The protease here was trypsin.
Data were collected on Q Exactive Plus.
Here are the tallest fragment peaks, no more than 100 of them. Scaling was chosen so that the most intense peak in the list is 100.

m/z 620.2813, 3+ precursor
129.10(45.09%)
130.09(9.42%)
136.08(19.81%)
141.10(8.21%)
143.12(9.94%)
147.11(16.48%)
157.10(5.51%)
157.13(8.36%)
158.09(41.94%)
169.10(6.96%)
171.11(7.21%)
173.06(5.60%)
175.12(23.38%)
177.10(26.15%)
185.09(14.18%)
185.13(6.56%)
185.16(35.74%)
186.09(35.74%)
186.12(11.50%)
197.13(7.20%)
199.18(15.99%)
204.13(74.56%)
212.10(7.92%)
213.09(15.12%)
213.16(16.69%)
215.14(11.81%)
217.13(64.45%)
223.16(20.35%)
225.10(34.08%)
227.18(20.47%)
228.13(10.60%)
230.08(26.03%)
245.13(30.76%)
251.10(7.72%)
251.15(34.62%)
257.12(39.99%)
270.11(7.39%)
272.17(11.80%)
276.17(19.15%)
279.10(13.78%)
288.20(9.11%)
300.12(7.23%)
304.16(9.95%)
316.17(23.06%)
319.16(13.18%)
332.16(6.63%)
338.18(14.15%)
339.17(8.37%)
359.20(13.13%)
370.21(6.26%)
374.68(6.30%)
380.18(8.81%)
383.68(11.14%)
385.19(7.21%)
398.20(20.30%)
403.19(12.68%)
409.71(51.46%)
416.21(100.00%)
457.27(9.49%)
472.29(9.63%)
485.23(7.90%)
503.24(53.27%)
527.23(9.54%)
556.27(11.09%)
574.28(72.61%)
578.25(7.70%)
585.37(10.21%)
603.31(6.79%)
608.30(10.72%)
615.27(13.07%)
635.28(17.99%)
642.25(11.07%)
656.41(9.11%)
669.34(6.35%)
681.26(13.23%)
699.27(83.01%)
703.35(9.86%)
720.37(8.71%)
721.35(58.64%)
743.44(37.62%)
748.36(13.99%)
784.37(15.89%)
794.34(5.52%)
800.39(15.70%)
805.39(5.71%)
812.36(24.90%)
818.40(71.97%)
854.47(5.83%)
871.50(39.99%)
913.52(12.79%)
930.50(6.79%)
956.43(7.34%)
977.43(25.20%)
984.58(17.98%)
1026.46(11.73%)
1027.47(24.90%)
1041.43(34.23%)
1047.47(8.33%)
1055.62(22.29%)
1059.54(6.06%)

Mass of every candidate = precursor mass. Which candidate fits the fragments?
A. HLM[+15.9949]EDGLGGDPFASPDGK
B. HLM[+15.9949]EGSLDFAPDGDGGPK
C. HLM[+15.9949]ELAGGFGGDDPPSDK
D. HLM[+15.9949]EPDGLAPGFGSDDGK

Select A (HLM[+15.9949]EDGLGGDPFASPDGK). Matching b and y ions: 16 for A, 4 for B, 3 for C and 5 for D.

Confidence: almost certain
Peak identities: y1-H2O (129.10); y1-NH3 (130.09); int(GL-CO) (143.12); y1 (147.11); int(SP-CO) (157.10); int(GL) (171.11); int(DG) (173.06); int(SP) (185.09); y2-H2O (186.12); y2 (204.13); int(DP) (213.09); int(PF-CO) (217.13); a2 (223.16); int(GLG) (228.13); int(GGD) (230.08); int(PF) (245.13); b2 (251.15); int(GDP) (270.11); int(SPD) (300.12); y3 (319.16); b3-H2O (380.18); y4-H2O (398.20); int(PFAS) (403.19); y8^2 (409.71); y4 (416.21); y5-H2O (485.23); y5 (503.24); b4 (527.23); y6-H2O (556.27); y6 (574.28); b5-CH4SO (578.25); int(PFASPD) (615.27); b6-CH4SO (635.28); b5 (642.25); b6-H2O (681.26); b6 (699.27); y7-H2O (703.35); y7 (721.35); b7-CH4SO (748.36); a7 (784.37); b7-H2O (794.34); y8-H2O (800.39); b7 (812.36); y8 (818.40); b10-CH4SO (977.43); b10 (1041.43); y11 (1047.47)